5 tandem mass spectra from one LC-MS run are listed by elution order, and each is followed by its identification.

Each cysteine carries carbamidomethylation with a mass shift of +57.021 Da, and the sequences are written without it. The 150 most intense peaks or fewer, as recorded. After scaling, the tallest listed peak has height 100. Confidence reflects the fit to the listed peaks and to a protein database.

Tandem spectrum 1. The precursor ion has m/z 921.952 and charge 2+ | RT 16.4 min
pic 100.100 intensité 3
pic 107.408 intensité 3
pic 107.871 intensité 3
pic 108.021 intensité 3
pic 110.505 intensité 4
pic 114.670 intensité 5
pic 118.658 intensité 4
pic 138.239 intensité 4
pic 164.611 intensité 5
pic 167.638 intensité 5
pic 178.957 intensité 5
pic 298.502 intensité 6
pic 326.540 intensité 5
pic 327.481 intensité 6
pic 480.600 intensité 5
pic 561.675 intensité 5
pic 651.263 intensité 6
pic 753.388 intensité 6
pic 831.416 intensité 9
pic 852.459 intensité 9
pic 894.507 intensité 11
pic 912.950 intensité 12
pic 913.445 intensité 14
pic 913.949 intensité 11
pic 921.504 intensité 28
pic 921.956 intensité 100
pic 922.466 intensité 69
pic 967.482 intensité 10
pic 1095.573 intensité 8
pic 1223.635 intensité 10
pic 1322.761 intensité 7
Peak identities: 753.388 -> y_6, 852.459 -> y_7, 967.482 -> y_8, 1095.573 -> y_9, 1223.635 -> y_10, 831.416 -> b_15²⁺, 912.950 -> prec-H2O²⁺, 921.956 -> prec²⁺, 913.445 -> prec-H2O²⁺ 13C, 913.949 -> prec-H2O²⁺ 13C2
Possible peptides: {"YGENGVQKDVSQRSIY": "fairly confident, 90%"}

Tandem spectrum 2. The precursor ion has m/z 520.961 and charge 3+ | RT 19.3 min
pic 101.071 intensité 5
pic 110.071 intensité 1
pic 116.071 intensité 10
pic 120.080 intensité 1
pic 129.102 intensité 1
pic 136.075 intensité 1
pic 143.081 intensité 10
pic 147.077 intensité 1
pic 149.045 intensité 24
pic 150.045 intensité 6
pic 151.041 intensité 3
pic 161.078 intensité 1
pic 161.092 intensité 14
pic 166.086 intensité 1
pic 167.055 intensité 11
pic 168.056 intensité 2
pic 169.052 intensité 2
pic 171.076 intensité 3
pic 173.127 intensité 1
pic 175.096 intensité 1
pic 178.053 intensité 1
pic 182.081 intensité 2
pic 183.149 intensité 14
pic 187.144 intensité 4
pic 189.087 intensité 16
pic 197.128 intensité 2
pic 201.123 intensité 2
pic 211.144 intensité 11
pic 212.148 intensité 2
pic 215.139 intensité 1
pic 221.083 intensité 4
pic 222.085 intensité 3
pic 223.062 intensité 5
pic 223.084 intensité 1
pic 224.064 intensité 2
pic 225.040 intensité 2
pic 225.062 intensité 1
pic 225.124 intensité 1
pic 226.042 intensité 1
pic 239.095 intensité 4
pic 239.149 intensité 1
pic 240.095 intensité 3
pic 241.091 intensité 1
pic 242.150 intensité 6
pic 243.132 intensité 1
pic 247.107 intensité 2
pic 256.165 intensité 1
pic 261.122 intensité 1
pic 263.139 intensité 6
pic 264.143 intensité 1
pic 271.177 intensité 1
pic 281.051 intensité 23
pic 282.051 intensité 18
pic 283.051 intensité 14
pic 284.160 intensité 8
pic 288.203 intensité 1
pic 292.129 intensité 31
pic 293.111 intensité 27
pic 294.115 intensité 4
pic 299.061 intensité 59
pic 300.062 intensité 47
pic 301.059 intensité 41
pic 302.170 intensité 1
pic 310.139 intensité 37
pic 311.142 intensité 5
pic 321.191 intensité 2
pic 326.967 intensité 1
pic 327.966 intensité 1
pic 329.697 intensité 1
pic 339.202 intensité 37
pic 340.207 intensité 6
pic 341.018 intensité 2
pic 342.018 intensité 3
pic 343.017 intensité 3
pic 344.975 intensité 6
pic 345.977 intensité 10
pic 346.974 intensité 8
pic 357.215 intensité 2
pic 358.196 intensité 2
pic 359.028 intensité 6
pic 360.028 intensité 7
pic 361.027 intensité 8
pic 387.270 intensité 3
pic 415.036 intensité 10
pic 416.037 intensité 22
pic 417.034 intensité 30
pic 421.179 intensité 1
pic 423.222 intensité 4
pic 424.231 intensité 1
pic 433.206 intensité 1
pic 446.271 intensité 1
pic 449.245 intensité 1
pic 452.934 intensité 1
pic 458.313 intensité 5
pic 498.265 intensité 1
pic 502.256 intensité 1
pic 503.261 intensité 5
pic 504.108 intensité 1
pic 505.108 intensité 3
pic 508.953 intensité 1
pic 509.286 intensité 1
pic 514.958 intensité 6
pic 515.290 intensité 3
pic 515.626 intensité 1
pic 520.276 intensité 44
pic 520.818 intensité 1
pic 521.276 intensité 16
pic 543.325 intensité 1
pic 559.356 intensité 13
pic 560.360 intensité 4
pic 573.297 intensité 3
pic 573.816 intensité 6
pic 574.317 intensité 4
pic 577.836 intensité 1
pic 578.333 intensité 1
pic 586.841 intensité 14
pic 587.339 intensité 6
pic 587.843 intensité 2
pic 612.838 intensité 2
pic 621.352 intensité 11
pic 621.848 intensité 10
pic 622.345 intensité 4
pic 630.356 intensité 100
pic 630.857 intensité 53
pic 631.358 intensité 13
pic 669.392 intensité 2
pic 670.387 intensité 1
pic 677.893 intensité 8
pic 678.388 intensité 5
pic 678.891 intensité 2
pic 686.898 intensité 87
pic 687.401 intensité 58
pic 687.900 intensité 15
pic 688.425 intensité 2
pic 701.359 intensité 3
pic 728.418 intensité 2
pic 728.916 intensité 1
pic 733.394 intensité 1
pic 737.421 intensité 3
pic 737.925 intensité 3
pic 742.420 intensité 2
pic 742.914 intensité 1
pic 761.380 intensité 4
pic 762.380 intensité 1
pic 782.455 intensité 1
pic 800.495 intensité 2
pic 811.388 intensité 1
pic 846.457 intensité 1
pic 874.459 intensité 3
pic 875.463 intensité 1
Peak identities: 288.203 -> y_2, 387.270 -> y_3, 458.313 -> y_4, 559.356 -> y_5, 800.495 -> y_7, 543.325 -> y_9²⁺, 586.841 -> y_10²⁺, 630.356 -> y_11²⁺, 686.898 -> y_12²⁺, 737.421 -> y_13²⁺, 189.087 -> b_2, 302.170 -> b_3, 761.380 -> b_7, 874.459 -> b_8, 271.177 -> y_2-NH3, 670.387 -> y_6-NH3, 577.836 -> y_10-H2O²⁺, 621.352 -> y_11-H2O²⁺, 677.893 -> y_12-H2O²⁺, 728.418 -> y_13-H2O²⁺, 171.076 -> b_2-H2O, 284.160 -> b_3-H2O, 161.092 -> a_2, 514.958 -> prec-H2O³⁺, 101.071 -> imm(Q), 515.290 -> prec-H2O³⁺ 13C, 515.626 -> prec-H2O³⁺ 13C2, 560.360 -> y_5 13C, 578.333 -> y_10-H2O²⁺ 13C, 587.339 -> y_10²⁺ 13C, 587.843 -> y_10²⁺ 13C2, 621.848 -> y_11-H2O²⁺ 13C, 622.345 -> y_11-H2O²⁺ 13C2, 630.857 -> y_11²⁺ 13C, 631.358 -> y_11²⁺ 13C2, 687.401 -> y_12²⁺ 13C, 687.900 -> y_12²⁺ 13C2, 728.916 -> y_13-H2O²⁺ 13C, 737.925 -> y_13²⁺ 13C, 762.380 -> b_7 13C, 875.463 -> b_8 13C
Possible peptides: {"STISSREIQTAVRL": "confident, 99%"}

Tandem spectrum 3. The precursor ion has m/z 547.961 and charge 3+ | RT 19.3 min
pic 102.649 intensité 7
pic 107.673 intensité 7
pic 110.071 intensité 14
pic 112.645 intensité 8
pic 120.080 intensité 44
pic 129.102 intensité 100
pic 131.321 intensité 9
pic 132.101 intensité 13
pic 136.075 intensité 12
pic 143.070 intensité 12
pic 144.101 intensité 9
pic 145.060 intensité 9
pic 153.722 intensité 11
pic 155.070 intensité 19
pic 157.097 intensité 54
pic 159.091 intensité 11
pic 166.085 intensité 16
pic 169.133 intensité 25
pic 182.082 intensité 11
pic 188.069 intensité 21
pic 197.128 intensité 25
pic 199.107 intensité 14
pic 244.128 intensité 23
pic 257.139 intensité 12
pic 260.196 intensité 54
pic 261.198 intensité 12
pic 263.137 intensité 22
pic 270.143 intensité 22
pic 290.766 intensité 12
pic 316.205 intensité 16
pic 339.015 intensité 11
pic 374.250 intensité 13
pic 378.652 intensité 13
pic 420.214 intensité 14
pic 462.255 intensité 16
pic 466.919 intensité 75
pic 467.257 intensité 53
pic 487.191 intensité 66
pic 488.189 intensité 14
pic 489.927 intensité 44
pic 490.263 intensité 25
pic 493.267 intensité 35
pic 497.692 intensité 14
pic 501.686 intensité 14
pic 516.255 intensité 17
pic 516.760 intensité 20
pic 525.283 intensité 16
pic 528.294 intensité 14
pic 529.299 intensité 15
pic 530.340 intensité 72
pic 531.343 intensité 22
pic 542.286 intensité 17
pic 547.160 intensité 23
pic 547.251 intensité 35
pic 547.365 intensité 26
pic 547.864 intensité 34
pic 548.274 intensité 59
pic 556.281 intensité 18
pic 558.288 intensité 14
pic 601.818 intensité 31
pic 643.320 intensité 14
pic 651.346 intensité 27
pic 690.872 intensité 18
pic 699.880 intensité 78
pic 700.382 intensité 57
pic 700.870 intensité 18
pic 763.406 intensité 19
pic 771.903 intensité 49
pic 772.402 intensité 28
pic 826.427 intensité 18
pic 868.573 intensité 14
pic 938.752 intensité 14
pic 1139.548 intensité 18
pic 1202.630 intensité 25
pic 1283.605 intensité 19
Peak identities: 132.101 -> y_1, 260.196 -> y_2, 1202.630 -> y_10, 601.818 -> y_10²⁺, 651.346 -> y_11²⁺, 699.880 -> y_12²⁺, 466.919 -> y_12³⁺, 771.903 -> y_14²⁺, 157.097 -> b_2, 244.128 -> b_3, 1283.605 -> b_12, 528.294 -> y_9-H2O²⁺, 690.872 -> y_12-H2O²⁺, 129.102 -> a_2, 542.286 -> prec-NH3³⁺, 261.198 -> y_2 13C, 467.257 -> y_12³⁺ 13C, 700.382 -> y_12²⁺ 13C, 772.402 -> y_14²⁺ 13C
Possible peptides: {"VGSPVEDNEKDLVKL": "confident, 99%"}

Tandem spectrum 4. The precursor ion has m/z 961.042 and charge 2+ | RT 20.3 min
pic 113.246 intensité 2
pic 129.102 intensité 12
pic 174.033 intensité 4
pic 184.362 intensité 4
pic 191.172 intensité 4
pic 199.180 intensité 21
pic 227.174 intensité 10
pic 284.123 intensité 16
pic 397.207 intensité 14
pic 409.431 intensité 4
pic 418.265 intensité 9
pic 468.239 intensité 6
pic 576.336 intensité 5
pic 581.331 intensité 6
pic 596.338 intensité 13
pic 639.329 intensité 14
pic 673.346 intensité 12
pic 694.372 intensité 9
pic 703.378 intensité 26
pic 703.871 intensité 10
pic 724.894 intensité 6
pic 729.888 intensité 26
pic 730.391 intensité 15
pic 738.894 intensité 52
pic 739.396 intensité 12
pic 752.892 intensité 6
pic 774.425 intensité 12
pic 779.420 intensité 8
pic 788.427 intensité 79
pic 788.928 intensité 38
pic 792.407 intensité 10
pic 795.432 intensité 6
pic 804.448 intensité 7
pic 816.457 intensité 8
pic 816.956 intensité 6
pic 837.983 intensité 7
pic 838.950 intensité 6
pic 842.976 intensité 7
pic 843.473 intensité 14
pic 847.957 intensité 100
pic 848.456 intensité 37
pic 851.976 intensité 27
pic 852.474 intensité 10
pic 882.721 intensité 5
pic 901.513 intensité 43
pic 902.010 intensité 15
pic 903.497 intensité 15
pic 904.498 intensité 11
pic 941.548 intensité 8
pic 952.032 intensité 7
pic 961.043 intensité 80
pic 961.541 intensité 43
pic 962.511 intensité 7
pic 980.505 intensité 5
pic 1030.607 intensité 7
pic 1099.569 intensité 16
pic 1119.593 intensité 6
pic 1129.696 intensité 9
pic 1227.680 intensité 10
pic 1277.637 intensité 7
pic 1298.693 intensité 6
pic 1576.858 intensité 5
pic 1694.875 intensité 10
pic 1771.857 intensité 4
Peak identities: 418.265 -> y_4, 576.336 -> y_6, 792.407 -> y_8, 1099.569 -> y_11, 1227.680 -> y_12, 1298.693 -> y_13, 847.957 -> y_17²⁺, 227.174 -> b_2, 1030.607 -> b_10, 816.457 -> b_16²⁺, 851.976 -> b_17²⁺, 901.513 -> b_18²⁺, 838.950 -> y_17-H2O²⁺, 941.548 -> b_9-H2O, 842.976 -> b_17-H2O²⁺, 843.473 -> b_17-NH3²⁺, 199.180 -> a_2, 952.032 -> prec-H2O²⁺, 961.043 -> prec²⁺, 284.123 -> int(PGE), 397.207 -> int(LPGE), 596.338 -> int(PGELAK), 816.956 -> b_16²⁺ 13C, 848.456 -> y_17²⁺ 13C, 852.474 -> b_17²⁺ 13C, 902.010 -> b_18²⁺ 13C, 961.541 -> prec²⁺ 13C
Possible peptides: {"LLPGELAKHAVSEGTKAVT": "confident, 99%"}

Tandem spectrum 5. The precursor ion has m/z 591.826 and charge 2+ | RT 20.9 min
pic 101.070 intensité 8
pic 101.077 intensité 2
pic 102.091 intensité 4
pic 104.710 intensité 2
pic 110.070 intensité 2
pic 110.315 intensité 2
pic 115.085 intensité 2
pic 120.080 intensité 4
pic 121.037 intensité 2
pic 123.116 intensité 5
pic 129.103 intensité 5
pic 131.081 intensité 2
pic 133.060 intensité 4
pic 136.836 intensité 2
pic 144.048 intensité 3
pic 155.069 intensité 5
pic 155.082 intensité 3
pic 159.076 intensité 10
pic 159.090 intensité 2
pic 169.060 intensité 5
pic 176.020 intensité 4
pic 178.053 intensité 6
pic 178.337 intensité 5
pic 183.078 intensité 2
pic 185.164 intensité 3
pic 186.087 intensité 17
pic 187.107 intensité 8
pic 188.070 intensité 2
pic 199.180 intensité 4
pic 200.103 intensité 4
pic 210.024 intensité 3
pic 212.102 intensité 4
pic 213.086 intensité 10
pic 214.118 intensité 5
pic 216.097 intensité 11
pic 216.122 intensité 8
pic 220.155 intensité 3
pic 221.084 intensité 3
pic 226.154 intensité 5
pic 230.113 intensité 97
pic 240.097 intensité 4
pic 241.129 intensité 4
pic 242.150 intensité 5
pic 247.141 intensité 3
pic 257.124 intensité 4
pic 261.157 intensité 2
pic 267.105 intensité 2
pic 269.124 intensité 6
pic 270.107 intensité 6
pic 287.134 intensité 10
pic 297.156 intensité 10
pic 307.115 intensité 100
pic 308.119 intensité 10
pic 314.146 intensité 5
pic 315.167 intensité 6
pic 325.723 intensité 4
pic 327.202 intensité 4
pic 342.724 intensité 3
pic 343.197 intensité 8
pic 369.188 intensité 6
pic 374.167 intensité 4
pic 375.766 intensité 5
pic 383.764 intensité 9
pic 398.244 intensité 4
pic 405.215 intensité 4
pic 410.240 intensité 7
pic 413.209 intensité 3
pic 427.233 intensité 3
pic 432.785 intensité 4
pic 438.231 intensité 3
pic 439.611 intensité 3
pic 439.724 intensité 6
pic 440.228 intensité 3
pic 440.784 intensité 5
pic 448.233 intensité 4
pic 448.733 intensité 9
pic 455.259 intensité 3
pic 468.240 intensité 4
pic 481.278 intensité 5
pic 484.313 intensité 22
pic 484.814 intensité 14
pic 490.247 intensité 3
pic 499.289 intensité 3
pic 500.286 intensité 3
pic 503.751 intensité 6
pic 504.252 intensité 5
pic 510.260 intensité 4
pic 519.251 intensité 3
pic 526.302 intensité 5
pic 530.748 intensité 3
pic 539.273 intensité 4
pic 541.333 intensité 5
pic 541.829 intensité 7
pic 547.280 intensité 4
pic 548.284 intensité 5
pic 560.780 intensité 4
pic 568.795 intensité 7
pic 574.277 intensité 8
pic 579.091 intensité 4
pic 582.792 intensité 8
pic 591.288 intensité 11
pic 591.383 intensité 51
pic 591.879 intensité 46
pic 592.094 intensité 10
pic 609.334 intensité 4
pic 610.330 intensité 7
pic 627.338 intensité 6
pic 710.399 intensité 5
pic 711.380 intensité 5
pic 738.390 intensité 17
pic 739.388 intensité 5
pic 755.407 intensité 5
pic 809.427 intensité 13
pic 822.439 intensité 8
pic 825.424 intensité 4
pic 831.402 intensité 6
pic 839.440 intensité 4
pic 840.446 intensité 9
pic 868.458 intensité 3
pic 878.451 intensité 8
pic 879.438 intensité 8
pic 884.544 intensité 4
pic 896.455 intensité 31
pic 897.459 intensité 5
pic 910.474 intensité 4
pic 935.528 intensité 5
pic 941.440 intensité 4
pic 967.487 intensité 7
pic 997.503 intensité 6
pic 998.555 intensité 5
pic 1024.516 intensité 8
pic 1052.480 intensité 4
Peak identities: 133.060 -> y_1, 230.113 -> y_2, 343.197 -> y_3, 755.407 -> y_8, 214.118 -> b_3, 315.167 -> b_4, 499.289 -> b_6, 627.338 -> b_7, 840.446 -> b_10, 212.102 -> y_2-H2O, 213.086 -> y_2-NH3, 539.273 -> y_6-NH3, 738.390 -> y_8-NH3, 297.156 -> b_4-H2O, 410.240 -> b_5-H2O, 481.278 -> b_6-H2O, 609.334 -> b_7-H2O, 610.330 -> b_7-NH3, 822.439 -> b_10-H2O, 935.528 -> b_11-H2O, 257.124 -> int(AQG), 314.146 -> int(AQGG), 327.202 -> int(GGVL), 101.070 -> imm(Q), 739.388 -> y_8-NH3 13C
Possible peptides: {"GGVTIAQGGVLPN": "confident, 99%"}

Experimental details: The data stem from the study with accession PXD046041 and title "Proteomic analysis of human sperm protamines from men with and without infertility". The sample under study is from Homo sapiens. The sample: material: sperm; extract: acid-extracted protamines, gel bands of protamine 1 and 2. Cleavage enzyme: chymotrypsin. Mass spectrometer used: Orbitrap Fusion Lumos.